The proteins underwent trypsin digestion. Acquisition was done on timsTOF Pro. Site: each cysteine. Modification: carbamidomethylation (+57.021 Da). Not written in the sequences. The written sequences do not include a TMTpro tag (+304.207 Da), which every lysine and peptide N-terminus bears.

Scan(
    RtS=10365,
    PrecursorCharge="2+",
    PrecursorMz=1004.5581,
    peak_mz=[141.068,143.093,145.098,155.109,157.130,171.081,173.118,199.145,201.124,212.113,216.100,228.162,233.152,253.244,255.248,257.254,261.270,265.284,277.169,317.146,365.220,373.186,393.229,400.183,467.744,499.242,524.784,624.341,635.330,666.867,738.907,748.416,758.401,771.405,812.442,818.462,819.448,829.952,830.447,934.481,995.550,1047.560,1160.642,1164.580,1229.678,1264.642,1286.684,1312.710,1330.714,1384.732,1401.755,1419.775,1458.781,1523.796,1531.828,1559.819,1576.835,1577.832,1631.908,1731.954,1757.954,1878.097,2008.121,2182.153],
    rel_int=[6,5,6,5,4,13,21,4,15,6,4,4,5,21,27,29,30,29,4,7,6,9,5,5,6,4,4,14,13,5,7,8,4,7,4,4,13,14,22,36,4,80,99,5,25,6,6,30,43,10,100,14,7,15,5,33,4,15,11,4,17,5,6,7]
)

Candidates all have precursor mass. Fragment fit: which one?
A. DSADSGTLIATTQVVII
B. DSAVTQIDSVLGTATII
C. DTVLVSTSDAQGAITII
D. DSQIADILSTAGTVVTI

D fits best. b and y ion matches: 0 for A, 0 for B, 0 for C and 9 for D.

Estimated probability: 99%
Peaks accounted for:
y2 233.152
b3 635.330
b4 748.416
b5 819.448
b6 934.481
b7 1047.560
b8 1160.642
b11 1419.775
b13 1577.832
y9-H2O 830.447
b9-H2O 1229.678
b10-H2O 1330.714
b11-H2O 1401.755
b12-H2O 1458.781
b13-H2O 1559.819
b15-H2O 1757.954
parent-H2O++ 995.550
parent 2008.121
VV internal 199.145
LS internal 201.124
STAG internal 317.146